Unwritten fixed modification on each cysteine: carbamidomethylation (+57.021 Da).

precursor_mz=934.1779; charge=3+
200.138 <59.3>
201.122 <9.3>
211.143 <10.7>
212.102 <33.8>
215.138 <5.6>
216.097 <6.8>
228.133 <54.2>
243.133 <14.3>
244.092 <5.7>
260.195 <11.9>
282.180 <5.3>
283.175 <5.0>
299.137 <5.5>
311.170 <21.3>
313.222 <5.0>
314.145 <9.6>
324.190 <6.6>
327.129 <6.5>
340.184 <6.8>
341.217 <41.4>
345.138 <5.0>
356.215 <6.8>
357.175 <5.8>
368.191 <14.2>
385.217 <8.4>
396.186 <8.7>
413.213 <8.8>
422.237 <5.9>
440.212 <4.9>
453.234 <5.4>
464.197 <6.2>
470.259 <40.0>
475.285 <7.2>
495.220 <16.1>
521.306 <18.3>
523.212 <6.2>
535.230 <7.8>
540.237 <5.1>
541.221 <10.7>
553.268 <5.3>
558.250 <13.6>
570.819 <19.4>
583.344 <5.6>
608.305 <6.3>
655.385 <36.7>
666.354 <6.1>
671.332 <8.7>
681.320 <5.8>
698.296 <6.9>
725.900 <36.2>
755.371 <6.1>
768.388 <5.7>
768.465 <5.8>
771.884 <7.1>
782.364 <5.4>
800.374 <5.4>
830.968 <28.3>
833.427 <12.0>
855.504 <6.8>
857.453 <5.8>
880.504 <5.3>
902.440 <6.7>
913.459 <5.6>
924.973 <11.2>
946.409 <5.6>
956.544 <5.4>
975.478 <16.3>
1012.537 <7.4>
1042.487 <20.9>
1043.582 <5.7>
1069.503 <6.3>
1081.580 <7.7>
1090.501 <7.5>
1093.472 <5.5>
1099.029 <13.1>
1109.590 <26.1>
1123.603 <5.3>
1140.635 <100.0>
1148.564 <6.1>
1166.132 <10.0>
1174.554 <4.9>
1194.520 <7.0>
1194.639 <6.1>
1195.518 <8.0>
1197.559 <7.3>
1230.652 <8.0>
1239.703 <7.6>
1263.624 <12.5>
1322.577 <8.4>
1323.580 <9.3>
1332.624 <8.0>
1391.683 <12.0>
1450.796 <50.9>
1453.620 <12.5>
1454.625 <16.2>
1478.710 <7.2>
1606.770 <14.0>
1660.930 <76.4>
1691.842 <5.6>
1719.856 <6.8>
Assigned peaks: 200.138 a2; 201.122 y2-NH3; 211.143 internal PL; 212.102 internal PN; 215.138 internal LE-CO; 216.097 internal GGT; 228.133 b2; 243.133 internal LE; 244.092 internal EN; 311.170 internal NVP; 313.222 a3; 324.190 b3-NH3; 327.129 internal TEN-H2O; 341.217 b3; 345.138 internal TEN; 356.215 internal LLE; 357.175 internal EIGG; 422.237 internal PLPN; 440.212 internal ENVP; 453.234 b4-NH3; 470.259 b4; 521.306 internal PLPNV; 570.819 y11²⁺; 583.344 b5; 655.385 y6; 725.900 y14²⁺; 768.465 y7; 830.968 y16²⁺; 855.504 y8; 880.504 y17²⁺; 956.544 y9; 1043.582 y10; 1109.590 y22²⁺; 1123.603 y11-NH3; 1140.635 y11; 1166.132 y23²⁺; 1230.652 y24²⁺; 1239.703 y12; 1450.796 y14; 1660.930 y16
Proposed sequence: NLLEIGGTENVPLPNVPSTSLPSRPAK 0.99
Modifications: none
Molecular formula: C123H206N34O40
Bonds covered: 14 of 26
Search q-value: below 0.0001
Protein match: Charged multivesicular body protein 4Bb (LOC115585719, A0A671VWL8)
Protein positions: 177-203
Residues whose order the peaks leave open: N1-L2, G6-N10, P12-L13, P14-N15, P22-K27

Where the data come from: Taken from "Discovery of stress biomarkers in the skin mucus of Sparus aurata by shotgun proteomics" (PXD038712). Sample species: Sparus aurata. The digesting enzyme was trypsin. The instrument in this experiment was Q Exactive.